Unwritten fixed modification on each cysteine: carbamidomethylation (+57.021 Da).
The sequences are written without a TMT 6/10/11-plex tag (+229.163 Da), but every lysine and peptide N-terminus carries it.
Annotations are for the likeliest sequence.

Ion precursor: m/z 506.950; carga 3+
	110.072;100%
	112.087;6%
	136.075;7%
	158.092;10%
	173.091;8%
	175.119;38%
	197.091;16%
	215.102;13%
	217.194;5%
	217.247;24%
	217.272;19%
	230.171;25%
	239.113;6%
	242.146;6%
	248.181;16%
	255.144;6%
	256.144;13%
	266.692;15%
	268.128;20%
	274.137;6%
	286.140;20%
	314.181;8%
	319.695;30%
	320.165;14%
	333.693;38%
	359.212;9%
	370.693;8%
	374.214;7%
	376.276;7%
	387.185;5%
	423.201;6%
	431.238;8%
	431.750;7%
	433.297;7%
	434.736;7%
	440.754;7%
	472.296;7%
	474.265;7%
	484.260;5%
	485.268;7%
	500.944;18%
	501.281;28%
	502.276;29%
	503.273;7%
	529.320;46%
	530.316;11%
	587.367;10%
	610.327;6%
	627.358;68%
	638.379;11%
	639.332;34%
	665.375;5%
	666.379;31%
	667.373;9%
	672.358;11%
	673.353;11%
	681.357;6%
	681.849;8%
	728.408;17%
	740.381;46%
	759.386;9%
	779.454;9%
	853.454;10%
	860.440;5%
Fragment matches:
175.119  y1
374.214  y3
502.276  y4
639.332  y5
320.165  y5++
740.381  y6
370.693  y6++
853.454  y7
359.212  b1
472.296  b2
529.320  b3
666.379  b4
333.693  b4++
779.454  b5
440.754  b6++
158.092  y1-NH3
484.260  y4-H2O
431.750  b6-H2O++
638.379  a4
500.944  p-H2O+++
501.281  p-NH3+++
239.113  int(TH)
110.072  immonium H
112.087  immonium R-NH3
230.171  whole tag
Proposed peptide: ELGHLTHQQAR
Posterior probability: 99%
Formula: C62[13C]4H108N21[15N]O19
Calculated monoisotopic mass: 1517.8266 Da
Intensity explained: 54%
Bonds covered: 9 of 10
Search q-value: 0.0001
Protein match: Endoplasmic reticulum transmembrane helix translocase (Atp13a1, A6KAB6)
Taxon: Rattus norvegicus
Neutral mass: 1517.828 Da

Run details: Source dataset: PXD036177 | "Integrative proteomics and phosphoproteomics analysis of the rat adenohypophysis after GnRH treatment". Source species: Rattus norvegicus. The peptides result from digestion with trypsin. Fragmentation: HCD; instrument: Q Exactive HF.